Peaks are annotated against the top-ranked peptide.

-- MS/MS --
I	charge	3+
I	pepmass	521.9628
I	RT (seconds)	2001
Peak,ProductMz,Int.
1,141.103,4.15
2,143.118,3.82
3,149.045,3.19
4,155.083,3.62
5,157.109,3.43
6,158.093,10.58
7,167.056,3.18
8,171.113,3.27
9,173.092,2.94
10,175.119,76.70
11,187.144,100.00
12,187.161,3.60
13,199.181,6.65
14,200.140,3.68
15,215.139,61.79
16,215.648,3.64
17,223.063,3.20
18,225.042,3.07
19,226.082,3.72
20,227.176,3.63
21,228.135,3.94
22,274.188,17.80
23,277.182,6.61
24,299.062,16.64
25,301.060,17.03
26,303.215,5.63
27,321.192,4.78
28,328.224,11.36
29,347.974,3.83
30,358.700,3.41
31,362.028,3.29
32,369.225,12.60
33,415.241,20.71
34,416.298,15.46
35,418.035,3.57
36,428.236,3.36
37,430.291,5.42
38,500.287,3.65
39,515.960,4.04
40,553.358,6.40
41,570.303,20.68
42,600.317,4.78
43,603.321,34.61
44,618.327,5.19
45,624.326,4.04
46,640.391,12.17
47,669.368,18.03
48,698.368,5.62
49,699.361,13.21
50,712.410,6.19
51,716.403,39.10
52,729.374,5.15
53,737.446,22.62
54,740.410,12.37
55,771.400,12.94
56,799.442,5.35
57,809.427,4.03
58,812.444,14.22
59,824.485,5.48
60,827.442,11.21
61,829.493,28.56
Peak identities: [(175.119, "y1"), (303.215, "y2"), (416.298, "y3"), (553.358, "y4"), (277.182, "y4²⁺"), (640.391, "y5"), (737.446, "y6"), (369.225, "y6²⁺"), (824.485, "y7"), (228.135, "b2"), (570.303, "b5"), (669.368, "b6"), (740.410, "b7"), (827.442, "b8"), (157.109, "y1-H2O"), (158.093, "y1-NH3"), (716.403, "y13-H2O²⁺"), (809.427, "b8-H2O"), (200.140, "a2"), (712.410, "a7"), (799.442, "a8"), (515.960, "precursor-H2O³⁺")]
Likeliest peptide: NLRGEVASPSHIKR (near certain, 99%)
Mods: none
Monoisotopic mass: 1562.8641 Da
Explained intensity: 40%
Backbone bonds with an ion: 10 of 13
Source protein: Stanniocalcin-1 (STC1, A0A9L0R8G6)
Position in protein: 389-402
Organism: Equus caballus

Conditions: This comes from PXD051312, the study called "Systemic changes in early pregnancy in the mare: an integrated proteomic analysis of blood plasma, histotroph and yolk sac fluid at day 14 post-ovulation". Origin (species): Equus caballus. Plasma lysed in Na2CO3 with inhibitors, sonicated, urea/thiourea denatured, reduced (DTT), alkylated (iodoacetamide), Lys-C/trypsin digested, lipids precipitated with formic acid, desalted; processed in batches of 12; LC-MS/MS on Orbitrap (Exactive Plus / Exploris 480). The proteins had been digested by trypsin. Fragmentation technique: HCD.